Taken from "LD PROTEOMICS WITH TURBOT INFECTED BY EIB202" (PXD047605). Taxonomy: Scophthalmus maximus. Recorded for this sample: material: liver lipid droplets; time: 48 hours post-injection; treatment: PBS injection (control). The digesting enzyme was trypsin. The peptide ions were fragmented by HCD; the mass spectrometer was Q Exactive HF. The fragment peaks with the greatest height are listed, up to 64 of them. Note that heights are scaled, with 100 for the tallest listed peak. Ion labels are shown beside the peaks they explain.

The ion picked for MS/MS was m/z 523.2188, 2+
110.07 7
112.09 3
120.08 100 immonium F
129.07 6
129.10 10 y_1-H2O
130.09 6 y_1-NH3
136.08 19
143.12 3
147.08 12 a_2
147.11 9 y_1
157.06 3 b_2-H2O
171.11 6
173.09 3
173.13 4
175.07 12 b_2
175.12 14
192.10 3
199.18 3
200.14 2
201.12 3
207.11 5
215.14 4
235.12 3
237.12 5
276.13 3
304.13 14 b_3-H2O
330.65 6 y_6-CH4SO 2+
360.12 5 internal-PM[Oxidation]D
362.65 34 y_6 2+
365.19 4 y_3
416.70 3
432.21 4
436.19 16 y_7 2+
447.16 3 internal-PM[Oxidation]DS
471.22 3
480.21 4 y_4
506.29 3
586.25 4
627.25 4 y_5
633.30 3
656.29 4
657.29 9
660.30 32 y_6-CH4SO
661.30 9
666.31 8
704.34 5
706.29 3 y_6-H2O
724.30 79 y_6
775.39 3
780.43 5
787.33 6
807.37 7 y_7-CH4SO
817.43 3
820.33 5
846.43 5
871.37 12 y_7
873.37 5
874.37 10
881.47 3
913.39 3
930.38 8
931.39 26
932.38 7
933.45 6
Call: SSFPM[Oxidation]DSMK
Assignment confidence: almost certain, 99%
Calculated monoisotopic mass: 1044.4256 Da; Precursor mass error: -2.5 ppm; Matched intensity: 61%; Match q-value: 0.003; Cleavage: one end was not made by the enzyme; Order not shown by the fragments: S7-M8